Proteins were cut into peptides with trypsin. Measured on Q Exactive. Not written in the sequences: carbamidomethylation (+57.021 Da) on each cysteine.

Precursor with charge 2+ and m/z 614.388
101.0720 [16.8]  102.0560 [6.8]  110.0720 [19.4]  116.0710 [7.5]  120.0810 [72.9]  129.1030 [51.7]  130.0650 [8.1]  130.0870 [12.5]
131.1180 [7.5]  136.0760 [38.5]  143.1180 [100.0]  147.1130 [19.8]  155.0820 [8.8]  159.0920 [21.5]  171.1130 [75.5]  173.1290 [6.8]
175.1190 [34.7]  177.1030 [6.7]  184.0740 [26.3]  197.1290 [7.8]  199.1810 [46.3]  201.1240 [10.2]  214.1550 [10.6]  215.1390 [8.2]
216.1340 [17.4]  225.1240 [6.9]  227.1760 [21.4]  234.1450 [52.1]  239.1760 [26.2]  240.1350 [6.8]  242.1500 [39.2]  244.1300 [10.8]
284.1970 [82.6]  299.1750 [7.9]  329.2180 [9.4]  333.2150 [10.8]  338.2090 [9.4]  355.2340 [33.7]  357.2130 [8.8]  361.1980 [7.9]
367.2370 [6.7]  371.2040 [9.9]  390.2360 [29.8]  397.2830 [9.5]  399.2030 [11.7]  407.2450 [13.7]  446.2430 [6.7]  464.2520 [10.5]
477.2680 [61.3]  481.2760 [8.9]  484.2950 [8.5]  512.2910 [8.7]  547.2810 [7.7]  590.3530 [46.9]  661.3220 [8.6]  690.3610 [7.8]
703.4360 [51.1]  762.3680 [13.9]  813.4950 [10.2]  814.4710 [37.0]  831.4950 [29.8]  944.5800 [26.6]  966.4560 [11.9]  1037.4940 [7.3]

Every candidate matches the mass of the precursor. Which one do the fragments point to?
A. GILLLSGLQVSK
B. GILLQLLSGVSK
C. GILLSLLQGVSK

Answer: B

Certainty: confident
Labelled peaks:
| m/z | ion |
|---|---|
| 143.12 | a2+ |
| 284.20 | b3+ |
| 171.11 | b2+ |
| 477.27 | y5+ |
| 234.15 | y2+ |
| 129.10 | y1-H2O+ |
| 703.44 | y7+ |
| 590.35 | y6+ |
| 199.18 | internal-IL-CO |
| 242.15 | internal-LQ |
| 814.47 | y8-NH3+ |
| 355.23 | internal-LLQ |
| 390.24 | y4+ |
| 831.50 | y8+ |
| 944.58 | y9+ |
| 227.18 | internal-IL |
| 147.11 | y1+ |
| 216.13 | y2-H2O+ |
| 101.07 | Q immonium |
| 407.25 | y8-H2O++ |
| 130.09 | y1-NH3+ |
| 333.22 | y3+ |
| 244.13 | internal-SGV |
| 214.16 | internal-LQ-CO |
| 201.12 | internal-LS |
| 397.28 | b4+ |
| 357.21 | internal-LSGV |
| 173.13 | internal-LS-CO |